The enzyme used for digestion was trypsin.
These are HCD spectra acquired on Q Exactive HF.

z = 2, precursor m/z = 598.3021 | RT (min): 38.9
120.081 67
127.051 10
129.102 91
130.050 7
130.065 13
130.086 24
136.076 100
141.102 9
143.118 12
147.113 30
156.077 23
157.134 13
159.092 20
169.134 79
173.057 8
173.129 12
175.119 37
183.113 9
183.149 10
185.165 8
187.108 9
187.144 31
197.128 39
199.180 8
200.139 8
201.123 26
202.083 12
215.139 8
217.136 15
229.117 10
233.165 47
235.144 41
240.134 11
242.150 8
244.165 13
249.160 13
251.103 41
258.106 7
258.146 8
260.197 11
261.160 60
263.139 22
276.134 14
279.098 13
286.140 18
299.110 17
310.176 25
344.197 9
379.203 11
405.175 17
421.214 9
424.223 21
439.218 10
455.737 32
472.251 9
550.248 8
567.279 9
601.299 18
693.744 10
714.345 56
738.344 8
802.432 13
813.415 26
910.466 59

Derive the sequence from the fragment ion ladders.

The uncharged mass of the precursor at m/z 598.3021 (2+) is 1194.590 Da.

y ladder, starting at 19.018 for water plus a proton, read from the C-terminus:
y1 147.113: +128.095 = K
y2 310.176: +163.063 = Y
y3 439.218: +129.042 = E
y4 567.279: +128.061 = Q
y5 714.345: +147.066 = F
y6 813.415: +99.070 = V
y7 910.466: +97.051 = P
MH+ - last y ion: 285.13 = maybe E + R, or V + W; order not shown

Here is the b series, read from the N-terminus and starting from a proton (1.007):
b2 173.057: +172.050 = maybe D + G; order not shown
b3 286.140: +113.083 = L/I

Putting the steps together: [172.050 Da]LPVFQEYK. This is not a full sequence. L is written for L/I.

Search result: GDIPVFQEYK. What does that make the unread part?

GD weighs 172.048, for the gap of 172.050.
The whole peptide comes to 1194.592 Da, against 1194.590 measured.

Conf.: 99%
Explained peaks: 120.081 (imm(F)), 129.102 (y1-H2O), 130.086 (y1-NH3), 136.076 (imm(Y)), 147.113 (y1), 173.057 (b2), 258.146 (a3), 286.140 (b3), 310.176 (y2), 344.197 (PVF internal), 405.175 (FQE internal), 439.218 (y3), 455.737 (y7^2+), 550.248 (y4-NH3), 567.279 (y4), 601.299 (PVFQE internal), 714.345 (y5), 813.415 (y6), 910.466 (y7)